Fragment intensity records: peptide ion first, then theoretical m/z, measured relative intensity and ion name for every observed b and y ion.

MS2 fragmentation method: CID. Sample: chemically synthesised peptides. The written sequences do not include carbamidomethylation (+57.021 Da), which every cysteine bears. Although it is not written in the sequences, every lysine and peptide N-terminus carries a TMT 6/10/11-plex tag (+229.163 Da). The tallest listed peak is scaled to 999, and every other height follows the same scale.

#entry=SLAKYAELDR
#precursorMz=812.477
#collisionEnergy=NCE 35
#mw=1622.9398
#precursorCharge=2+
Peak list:
    317.202; 33 b1
    403.230; 200 y3
    430.286; 100 b2
    501.323; 67 b3
    511.326; 67 b5^2
    532.273; 67 y4
    546.845; 33 b6^2
    603.310; 100 y5
    611.366; 200 b7^2
    654.380; 100 y9^2
    667.908; 67 b8^2
    725.421; 666 b9^2
    766.373; 233 y6
    858.581; 100 b4
    1021.645; 67 b5
    1092.682; 67 b6
    1123.631; 67 y7
    1194.668; 133 y8
    1221.724; 266 b7
    1307.752; 67 y9
    1449.835; 999 b9

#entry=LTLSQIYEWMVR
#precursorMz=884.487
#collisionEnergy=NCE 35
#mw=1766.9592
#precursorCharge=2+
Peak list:
    274.187; 20 y2
    343.254; 390 b1
    405.228; 60 y3
    442.210; 30 y6^2
    444.302; 400 b2
    498.752; 10 y7^2
    557.386; 350 b3
    591.307; 939 y4
    606.298; 20 y9^2
    644.418; 290 b4
    662.840; 40 y10^2
    713.363; 30 y11^2
    720.350; 180 y5
    772.477; 809 b5
    885.561; 100 b6
    996.497; 270 y7
    1048.624; 330 b7
    1124.556; 230 y8
    1177.667; 999 b8
    1211.588; 669 y9
    1324.672; 340 y10
    1363.746; 150 b9
    1425.719; 779 y11
    1494.786; 130 b10
    1593.855; 150 b11

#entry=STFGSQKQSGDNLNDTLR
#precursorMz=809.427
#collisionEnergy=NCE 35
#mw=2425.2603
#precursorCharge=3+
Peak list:
    288.203; 10 y2
    317.202; 30 b1
    389.251; 260 y3
    418.250; 30 b2
    504.278; 30 y4
    565.318; 50 b3
    597.848; 160 b7^2
    618.321; 40 y5
    622.340; 30 b4
    661.877; 220 b8^2
    705.393; 100 b9^2
    709.372; 40 b5
    731.405; 40 y6
    733.904; 50 b10^2
    791.417; 999 b11^2
    795.426; 190 y12^2
    837.430; 30 b6
    845.448; 440 y7
    848.439; 180 b12^2
    859.455; 20 y13^2
    902.971; 30 y14^2
    904.981; 130 b13^2
    931.482; 110 y15^2
    960.474; 20 y8
    962.002; 90 b14^2
    1005.016; 50 y16^2
    1017.496; 90 y9
    1019.516; 839 b15^2
    1055.540; 100 y17^2
    1070.040; 90 b16^2
    1104.528; 110 y10
    1126.582; 280 b17^2
    1232.587; 30 y11

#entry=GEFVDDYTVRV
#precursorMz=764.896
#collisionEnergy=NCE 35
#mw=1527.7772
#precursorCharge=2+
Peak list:
    287.192; 14 b1
    416.234; 100 b2
    474.303; 14 y4
    563.303; 114 b3
    637.367; 885 y5
    662.371; 128 b4
    706.356; 271 b10^2
    752.394; 485 y6
    777.398; 628 b5
    867.421; 57 y7
    892.425; 999 b6
    966.489; 43 y8
    1055.488; 57 b7
    1113.557; 128 y9
    1156.536; 71 b8
    1242.600; 14 y10
    1255.604; 43 b9

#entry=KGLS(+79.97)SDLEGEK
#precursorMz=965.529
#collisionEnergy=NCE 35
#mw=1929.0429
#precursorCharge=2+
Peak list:
    376.276; 460 y1
    460.250; 20 y6^2
    505.318; 60 y2
    506.286; 10 b5^2
    562.340; 559 y3
    563.799; 130 b6^2
    587.428; 380 b1
    620.341; 40 b7^2
    644.450; 100 b2
    672.318; 20 y10^2
    684.862; 40 b8^2
    691.382; 90 y4
    713.373; 70 b9^2
    757.534; 280 b3
    777.894; 250 b10^2
    804.466; 999 y5
    919.493; 539 y6
    924.532; 160 b4
    1006.525; 609 y7
    1011.564; 30 b5
    1126.591; 509 b6
    1173.524; 120 y8
    1239.675; 20 b7
    1343.629; 150 y10
    1368.718; 350 b8
    1554.782; 120 b10

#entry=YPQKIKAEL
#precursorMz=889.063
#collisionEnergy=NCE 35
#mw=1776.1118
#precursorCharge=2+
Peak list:
    393.234; 200 b1
    490.286; 20 b2
    544.847; 10 b5^2
    580.394; 20 y6^2
    618.345; 20 b3
    644.424; 60 y7^2
    689.440; 140 y4
    692.950; 999 y8^2
    723.476; 260 b6^2
    758.995; 230 b7^2
    802.524; 90 y5
    823.516; 719 b8^2
    975.603; 70 b4
    1088.687; 90 b5
    1159.781; 50 y6
    1287.840; 30 y7
    1384.893; 500 y8